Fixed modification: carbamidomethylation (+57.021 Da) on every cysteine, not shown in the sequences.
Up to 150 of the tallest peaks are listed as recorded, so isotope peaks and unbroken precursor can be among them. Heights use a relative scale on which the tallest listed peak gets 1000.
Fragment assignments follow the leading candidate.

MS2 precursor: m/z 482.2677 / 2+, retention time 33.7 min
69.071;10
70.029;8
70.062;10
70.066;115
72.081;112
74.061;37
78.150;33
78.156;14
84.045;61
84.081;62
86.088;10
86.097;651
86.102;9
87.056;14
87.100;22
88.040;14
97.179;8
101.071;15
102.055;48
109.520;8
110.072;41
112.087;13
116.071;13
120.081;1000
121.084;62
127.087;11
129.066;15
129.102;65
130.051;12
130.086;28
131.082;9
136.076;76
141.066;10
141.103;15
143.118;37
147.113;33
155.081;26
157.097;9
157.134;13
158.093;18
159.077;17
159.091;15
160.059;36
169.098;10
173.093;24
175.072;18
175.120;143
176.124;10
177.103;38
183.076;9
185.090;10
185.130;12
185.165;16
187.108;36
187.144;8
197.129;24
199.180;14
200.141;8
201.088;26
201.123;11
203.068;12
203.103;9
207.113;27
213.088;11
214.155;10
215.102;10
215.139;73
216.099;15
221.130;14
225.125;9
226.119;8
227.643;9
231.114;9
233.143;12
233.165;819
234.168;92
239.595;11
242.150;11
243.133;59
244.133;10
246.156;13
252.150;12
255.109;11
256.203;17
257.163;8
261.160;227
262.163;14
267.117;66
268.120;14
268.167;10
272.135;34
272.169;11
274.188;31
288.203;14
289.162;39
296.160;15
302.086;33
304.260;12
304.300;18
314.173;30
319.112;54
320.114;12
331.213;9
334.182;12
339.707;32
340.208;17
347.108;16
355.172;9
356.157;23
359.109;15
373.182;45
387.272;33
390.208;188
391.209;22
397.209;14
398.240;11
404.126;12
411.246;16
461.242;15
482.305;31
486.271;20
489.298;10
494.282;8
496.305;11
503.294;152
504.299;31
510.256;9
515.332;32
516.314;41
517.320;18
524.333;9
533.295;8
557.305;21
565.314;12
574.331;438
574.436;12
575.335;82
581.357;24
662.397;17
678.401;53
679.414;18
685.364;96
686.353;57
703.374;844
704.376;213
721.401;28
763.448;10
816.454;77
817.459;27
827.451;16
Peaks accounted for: [(175.120, "y_1"), (289.162, "y_2"), (503.294, "y_4"), (252.150, "y_4^2+"), (703.374, "y_6"), (816.454, "y_7"), (261.160, "b_2"), (390.208, "b_3"), (461.242, "b_4"), (574.331, "b_5"), (158.093, "y_1-NH3"), (272.135, "y_2-NH3"), (373.182, "y_3-NH3"), (486.271, "y_4-NH3"), (557.305, "y_5-NH3"), (685.364, "y_6-H2O"), (686.353, "y_6-NH3"), (233.165, "a_2"), (157.134, "int. AL-CO"), (173.093, "int. EA-CO"), (183.076, "int. EA-H2O"), (185.130, "int. AL"), (187.144, "int. LT-CO"), (197.129, "int. LT-H2O"), (201.088, "int. EA"), (215.139, "int. LT"), (216.099, "int. TN"), (225.125, "int. LE-H2O"), (243.133, "int. LE"), (296.160, "int. LEA-H2O"), (314.173, "int. LEA"), (74.061, "imm. T"), (84.045, "imm. E-H2O"), (86.097, "imm. L/I"), (87.056, "imm. N"), (102.055, "imm. E"), (112.087, "imm. R-NH3"), (120.081, "imm. F"), (87.100, "imm. L/I isotope"), (121.084, "imm. F isotope"), (176.124, "y_1 isotope"), (234.168, "a_2 isotope"), (262.163, "b_2 isotope"), (391.209, "b_3 isotope"), (504.299, "y_4 isotope"), (575.335, "b_5 isotope"), (704.376, "y_6 isotope"), (817.459, "y_7 isotope")]
Match: FLEALTNR (0.99)
Elemental formula: C43H70N12O13; Calculated monoisotopic mass: 962.5185 Da; Error: +2.4 ppm; Intensity explained: 74%; Cleavages seen: 7 of 7; Protein match: fructose-bisphosphatase (TGGT1_205380, S7UUI3); Position in protein: 110-117; Taxon: Toxoplasma gondii

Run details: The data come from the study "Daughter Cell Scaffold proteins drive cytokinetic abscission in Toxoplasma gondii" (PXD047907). The specimen is from Toxoplasma gondii GT1. Sample details: material: tachyzoites. The sample was digested using trypsin. Acquired on Q Exactive.